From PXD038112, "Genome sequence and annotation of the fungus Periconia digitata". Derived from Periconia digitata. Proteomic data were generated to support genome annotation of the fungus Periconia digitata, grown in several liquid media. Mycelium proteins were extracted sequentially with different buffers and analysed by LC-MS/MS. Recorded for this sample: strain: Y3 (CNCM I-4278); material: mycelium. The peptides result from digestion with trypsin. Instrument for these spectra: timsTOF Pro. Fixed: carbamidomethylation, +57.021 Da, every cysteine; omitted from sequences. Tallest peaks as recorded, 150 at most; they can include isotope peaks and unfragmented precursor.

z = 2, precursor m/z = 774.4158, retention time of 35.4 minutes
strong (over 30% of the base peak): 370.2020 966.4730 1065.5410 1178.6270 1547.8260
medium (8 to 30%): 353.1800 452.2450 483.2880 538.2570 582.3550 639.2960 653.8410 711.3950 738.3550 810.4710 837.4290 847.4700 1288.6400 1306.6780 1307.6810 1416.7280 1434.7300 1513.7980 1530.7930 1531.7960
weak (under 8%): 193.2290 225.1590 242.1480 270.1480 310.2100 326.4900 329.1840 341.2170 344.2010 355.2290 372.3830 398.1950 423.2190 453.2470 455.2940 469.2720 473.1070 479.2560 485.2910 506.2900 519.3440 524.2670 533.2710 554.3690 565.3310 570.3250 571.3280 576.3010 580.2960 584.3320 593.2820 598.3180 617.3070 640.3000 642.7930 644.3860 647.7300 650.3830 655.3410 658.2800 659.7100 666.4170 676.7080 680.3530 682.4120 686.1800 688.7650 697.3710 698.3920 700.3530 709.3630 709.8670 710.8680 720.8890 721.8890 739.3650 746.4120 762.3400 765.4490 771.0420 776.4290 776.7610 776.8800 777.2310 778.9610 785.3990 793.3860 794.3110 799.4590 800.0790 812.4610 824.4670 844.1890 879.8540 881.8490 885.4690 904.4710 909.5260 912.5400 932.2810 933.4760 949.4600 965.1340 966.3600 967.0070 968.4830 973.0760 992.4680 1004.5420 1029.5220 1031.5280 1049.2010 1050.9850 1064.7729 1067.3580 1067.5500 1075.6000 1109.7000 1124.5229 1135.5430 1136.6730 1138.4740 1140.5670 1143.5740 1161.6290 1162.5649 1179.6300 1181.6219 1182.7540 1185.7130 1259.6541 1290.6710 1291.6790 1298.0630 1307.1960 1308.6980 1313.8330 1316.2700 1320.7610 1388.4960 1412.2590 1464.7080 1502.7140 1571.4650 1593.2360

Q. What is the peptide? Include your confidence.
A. IQQIVEVVTDFEK
Posterior probability: 99%

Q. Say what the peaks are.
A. y(3) 423.2190, y(5) 639.2960, y(6) 738.3550, y(7) 837.4290, y(8) 966.4730, y(9) 1065.5410, y(9)^2 533.2710, y(10) 1178.6270, y(11) 1306.6780, y(11)^2 653.8410, y(12) 1434.7300, b(2) 242.1480, b(3) 370.2020, b(4) 483.2880, b(5) 582.3550, b(6) 711.3950, b(7) 810.4710, b(8) 909.5260, y(9)-H2O^2 524.2670, y(12)-H2O 1416.7280, y(12)-NH3^2 709.3630, b(3)-NH3 353.1800, b(5)-NH3 565.3310, a(4) 455.2940, prec 1547.8260, QIV internal 341.2170, QQIV internal 469.2720, y(5) iso1 640.3000, y(6) iso1 739.3650, y(10) iso1 1179.6300, y(11) iso1 1307.6810